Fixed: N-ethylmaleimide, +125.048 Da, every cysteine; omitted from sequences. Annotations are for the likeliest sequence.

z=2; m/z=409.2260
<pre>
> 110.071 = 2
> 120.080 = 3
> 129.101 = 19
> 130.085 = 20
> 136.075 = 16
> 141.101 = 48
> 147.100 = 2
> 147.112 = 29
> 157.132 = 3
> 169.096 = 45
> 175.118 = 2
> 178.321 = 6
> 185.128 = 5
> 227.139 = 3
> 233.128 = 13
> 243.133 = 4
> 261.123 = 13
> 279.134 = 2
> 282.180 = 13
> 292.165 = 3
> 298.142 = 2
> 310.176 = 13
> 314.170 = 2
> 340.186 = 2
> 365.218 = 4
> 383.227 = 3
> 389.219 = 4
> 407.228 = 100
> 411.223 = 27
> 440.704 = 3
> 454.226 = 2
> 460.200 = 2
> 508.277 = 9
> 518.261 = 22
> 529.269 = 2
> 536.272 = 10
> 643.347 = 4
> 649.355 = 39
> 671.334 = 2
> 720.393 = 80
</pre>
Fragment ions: [(129.101, "y1-H2O+"), (130.085, "y1-NH3+"), (136.075, "imm(Y)"), (141.101, "a2+"), (147.112, "y1+"), (157.132, "internal AI-CO"), (169.096, "b2+"), (185.128, "internal AI"), (233.128, "internal PY-CO"), (243.133, "internal IE"), (261.123, "internal PY"), (282.180, "b3+"), (292.165, "y2-H2O+"), (310.176, "y2+"), (314.170, "internal AIE"), (340.186, "internal IEP"), (383.227, "a4+"), (389.219, "y3-H2O+"), (407.228, "y3+"), (411.223, "b4+"), (508.277, "b5+"), (518.261, "y4-H2O+"), (536.272, "y4+"), (643.347, "a6+"), (649.355, "y5+"), (671.334, "b6+"), (720.393, "y6+")]
Leading candidate: PAIEPYK
Reliability: confident, 99%
Explained intensity: 94% | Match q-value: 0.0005 | Order not fixed by the main ion series: none

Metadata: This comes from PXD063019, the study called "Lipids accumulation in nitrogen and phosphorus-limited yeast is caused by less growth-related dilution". The study covers Yarrowia lipolytica and Rhodotorula toruloides. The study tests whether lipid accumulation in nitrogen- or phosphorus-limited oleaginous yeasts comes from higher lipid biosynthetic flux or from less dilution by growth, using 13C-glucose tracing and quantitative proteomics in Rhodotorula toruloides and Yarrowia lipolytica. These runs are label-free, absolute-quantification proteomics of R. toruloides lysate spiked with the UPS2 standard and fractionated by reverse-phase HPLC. Experimental condition: strain: IFO0880; material: cells; method: label-free data-dependent acquisition, Orbitrap Fusion Lumos. Enzymatic digestion was performed using trypsin. Fragmentation method: HCD.